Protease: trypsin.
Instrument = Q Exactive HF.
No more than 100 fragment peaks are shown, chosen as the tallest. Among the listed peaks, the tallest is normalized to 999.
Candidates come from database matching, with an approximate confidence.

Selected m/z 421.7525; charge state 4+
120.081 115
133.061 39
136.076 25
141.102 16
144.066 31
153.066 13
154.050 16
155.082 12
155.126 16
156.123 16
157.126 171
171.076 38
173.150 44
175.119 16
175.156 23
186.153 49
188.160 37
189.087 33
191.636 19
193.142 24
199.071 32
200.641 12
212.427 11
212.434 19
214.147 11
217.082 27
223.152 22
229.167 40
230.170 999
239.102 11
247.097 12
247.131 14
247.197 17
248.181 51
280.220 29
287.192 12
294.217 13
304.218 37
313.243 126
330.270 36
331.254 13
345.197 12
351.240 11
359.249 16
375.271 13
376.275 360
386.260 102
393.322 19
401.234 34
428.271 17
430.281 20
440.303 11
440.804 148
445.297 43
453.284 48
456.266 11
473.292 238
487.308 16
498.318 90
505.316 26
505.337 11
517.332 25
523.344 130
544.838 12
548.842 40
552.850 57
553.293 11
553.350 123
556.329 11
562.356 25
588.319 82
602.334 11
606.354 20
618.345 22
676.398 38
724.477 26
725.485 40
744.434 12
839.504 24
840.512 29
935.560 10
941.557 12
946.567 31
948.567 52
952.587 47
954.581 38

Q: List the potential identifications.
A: DK[+229.1629]DTDK[+229.1629]FK[+229.1629] (99%)

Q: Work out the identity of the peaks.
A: y(1) 376.275; y(2) 523.344; y(3)²⁺ 440.804; y(4)²⁺ 498.318; y(5)²⁺ 548.842; y(6)²⁺ 606.354; b(2) 473.292; b(3) 588.319; y(1)-NH3 359.249; y(2)-H2O 505.337; b(2)-NH3 456.266; a(2) 445.297; immonium F 120.081; tag ion 230.170

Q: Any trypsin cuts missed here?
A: 2, on the C-terminal side of K2 and K6.

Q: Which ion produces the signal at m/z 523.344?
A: Identity of m/z 523.344: y(2) - the last 2 residues (FK), charge 1+.